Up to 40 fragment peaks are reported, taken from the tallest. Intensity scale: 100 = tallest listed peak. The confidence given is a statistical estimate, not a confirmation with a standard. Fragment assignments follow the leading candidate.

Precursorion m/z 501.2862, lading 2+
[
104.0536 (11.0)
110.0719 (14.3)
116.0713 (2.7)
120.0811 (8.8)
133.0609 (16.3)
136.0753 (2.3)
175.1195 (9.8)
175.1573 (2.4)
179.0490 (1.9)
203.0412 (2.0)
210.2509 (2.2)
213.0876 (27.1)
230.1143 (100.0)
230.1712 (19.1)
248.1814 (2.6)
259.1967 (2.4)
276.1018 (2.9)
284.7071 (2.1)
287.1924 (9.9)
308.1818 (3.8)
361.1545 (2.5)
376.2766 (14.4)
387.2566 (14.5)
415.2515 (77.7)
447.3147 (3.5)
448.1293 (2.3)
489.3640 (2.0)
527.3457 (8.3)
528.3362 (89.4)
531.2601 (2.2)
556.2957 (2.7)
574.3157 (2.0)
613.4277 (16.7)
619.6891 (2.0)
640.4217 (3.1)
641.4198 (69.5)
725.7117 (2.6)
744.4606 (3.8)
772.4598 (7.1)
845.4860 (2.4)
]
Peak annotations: 133.0609 -> y1, 230.1143 -> y2, 361.1545 -> y3, 287.1924 -> b1, 415.2515 -> b2, 528.3362 -> b3, 641.4198 -> b4, 772.4598 -> b5, 213.0876 -> y2-NH3, 259.1967 -> a1, 387.2566 -> a2, 613.4277 -> a4, 744.4606 -> a5, 104.0536 -> imm. M, 230.1712 -> cleaved tag
Top hit: [+229.1629]-GQILMPN
Conf.: 99%
Modifications: a TMT 6/10/11-plex tag on the N-terminus | Monoisotopic mass: 1000.5578 Da | Precursor mass error: +0.0 ppm | Explained intensity: 82% | Protein: Large ribosomal subunit protein eL32 (RPL32, P62910) | Species: Homo sapiens | Measured neutral mass: 1000.558 Da | Stretches of unproven order: none

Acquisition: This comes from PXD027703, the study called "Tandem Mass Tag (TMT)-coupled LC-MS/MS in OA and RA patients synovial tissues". Origin (species): Homo sapiens. Conditions of this sample: run type: fraction series; material: synovial tissue; mixed groups: rheumatoid arthritis pools and osteoarthritis pools; extract: high pH reversed-phase peptide fraction. The proteins underwent trypsin digestion. How were the spectra acquired? On Q Exactive, using HCD.